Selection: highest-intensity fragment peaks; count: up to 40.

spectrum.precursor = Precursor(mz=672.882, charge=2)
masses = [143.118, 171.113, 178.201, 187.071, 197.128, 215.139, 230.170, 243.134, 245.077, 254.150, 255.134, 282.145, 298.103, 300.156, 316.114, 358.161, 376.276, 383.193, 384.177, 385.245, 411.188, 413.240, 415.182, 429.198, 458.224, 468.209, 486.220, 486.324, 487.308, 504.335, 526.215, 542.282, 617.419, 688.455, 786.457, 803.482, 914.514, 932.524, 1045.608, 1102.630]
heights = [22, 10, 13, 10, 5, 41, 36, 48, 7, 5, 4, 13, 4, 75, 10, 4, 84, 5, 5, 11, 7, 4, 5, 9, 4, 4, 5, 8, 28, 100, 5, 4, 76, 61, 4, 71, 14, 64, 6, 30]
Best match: LEGLEDALQK(tmt)
Estimated probability: 99%
Mods: a TMT 6/10/11-plex tag on K10 | Bonds covered: 8 of 9 | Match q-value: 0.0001 | Observed mass: 1343.749 Da | Residues whose order the peaks leave open: L1-E2
Fragment matches:
| m/z | ion |
|---|---|
| 504.335 | y(2) |
| 376.276 | y(1) |
| 617.419 | y(3) |
| 300.156 | b(3) |
| 803.482 | y(5) |
| 932.524 | y(6) |
| 688.455 | y(4) |
| 243.134 | b(2) |
| 215.139 | a(2) |
| 230.170 | cleaved tag |
| 1102.630 | y(8) |
| 487.308 | y(2)-NH3 |
| 143.118 | GL-CO internal |
| 914.514 | y(6)-H2O |
| 282.145 | b(3)-H2O |
| 385.245 | a(4) |
| 187.071 | EG internal |
| 171.113 | GL internal |
| 316.114 | EDA internal |
| 429.198 | EGLE internal |
| 486.324 | y(2)-H2O |
| 245.077 | ED internal |
| 1045.608 | y(7) |
| 415.182 | GLED internal |
| 358.161 | LED internal |
| 786.457 | y(5)-NH3 |
| 542.282 | b(5) |
| 413.240 | b(4) |
| 298.103 | EDA-H2O internal |

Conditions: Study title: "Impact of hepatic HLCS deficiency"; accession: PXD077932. Sampled organism(s): Mus musculus. Sample details: run type: fraction series; material: liver; genotype: Hlcs floxed; time: 24 h fasted; tmt mix: eGFP-injected control and iCre-injected Hlcs liver knockout; fraction: 19. Protease for the digest: trypsin. The peptide ions were fragmented by HCD; the mass spectrometer was Orbitrap Fusion Lumos.